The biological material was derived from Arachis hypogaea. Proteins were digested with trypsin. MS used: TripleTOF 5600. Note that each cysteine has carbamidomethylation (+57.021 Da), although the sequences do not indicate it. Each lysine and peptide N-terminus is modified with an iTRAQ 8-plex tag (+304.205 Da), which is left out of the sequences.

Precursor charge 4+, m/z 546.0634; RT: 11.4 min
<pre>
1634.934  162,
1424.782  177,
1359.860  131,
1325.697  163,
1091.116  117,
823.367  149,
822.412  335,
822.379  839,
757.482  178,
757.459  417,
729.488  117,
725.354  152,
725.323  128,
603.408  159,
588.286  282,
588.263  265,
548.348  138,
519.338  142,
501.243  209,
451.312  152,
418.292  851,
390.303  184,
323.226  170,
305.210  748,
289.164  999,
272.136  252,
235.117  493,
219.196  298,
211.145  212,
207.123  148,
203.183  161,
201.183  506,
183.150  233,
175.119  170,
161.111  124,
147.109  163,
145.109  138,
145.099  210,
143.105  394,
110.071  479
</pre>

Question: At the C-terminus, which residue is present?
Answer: R (arginine).

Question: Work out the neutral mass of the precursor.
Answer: 2180.224 Da, which is the difference m/z − 1.00728 multiplied by 4.

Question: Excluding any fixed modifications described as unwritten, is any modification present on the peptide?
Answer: Modifications to report: none.

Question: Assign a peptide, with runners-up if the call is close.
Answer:
#1 LEPLVAKPHSPDNR, almost certain

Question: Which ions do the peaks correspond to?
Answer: 110.071 is imm. H, 175.119 is y1, 207.123 is int PH-CO, 235.117 is int PH, 272.136 is y2-NH3, 289.164 is y2, 305.210 is cleaved tag, 390.303 is a1, 418.292 is b1, 501.243 is y4, 519.338 is a2, 588.263 is y5, 603.408 is int VAK, 725.323 is y6, 757.482 is b4, 822.379 is y7, 1325.697 is y9, 1359.860 is b7, 1424.782 is y10, 1634.934 is y12